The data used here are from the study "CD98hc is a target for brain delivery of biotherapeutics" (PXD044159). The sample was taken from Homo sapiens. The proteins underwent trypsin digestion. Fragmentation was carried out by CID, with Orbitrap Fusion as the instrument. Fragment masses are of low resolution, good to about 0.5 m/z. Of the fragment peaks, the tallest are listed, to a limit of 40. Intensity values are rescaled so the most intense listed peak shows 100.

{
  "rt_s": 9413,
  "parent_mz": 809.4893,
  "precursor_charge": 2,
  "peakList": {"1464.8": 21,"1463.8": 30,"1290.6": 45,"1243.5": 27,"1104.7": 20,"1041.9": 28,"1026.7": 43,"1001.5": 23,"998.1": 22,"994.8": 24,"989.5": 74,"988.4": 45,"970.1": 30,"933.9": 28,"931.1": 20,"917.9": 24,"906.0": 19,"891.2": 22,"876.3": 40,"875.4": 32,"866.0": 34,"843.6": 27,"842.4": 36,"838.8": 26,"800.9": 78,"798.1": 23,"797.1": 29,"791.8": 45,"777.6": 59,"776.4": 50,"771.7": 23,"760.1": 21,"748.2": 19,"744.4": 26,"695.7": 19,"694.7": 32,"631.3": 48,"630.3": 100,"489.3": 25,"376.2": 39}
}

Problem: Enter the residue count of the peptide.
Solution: Length: 10 residues.

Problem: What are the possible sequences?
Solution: (+229.16)-VWDIVGTELK(+229.16)
Reliability: 95%

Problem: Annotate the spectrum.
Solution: 630.3 -> b3; 800.9 -> prec-H2O++; 776.4 -> y5; 631.3 -> b3 iso1; 988.4 -> y7; 376.2 -> y1; 842.4 -> b5; 875.4 -> y6; 489.3 -> y2

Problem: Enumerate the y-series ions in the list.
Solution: y1, y2, y5, y6 and y7.

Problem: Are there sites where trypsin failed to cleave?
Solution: Zero.

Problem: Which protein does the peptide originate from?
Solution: E3 ubiquitin-protein ligase TRAF7 (TRAF7, Q6Q0C0), residues 502 to 511.

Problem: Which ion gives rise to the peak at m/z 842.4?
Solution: The peak at m/z 842.4 belongs to b5, i.e. the first 5 residues (VWDIV), charge 1+.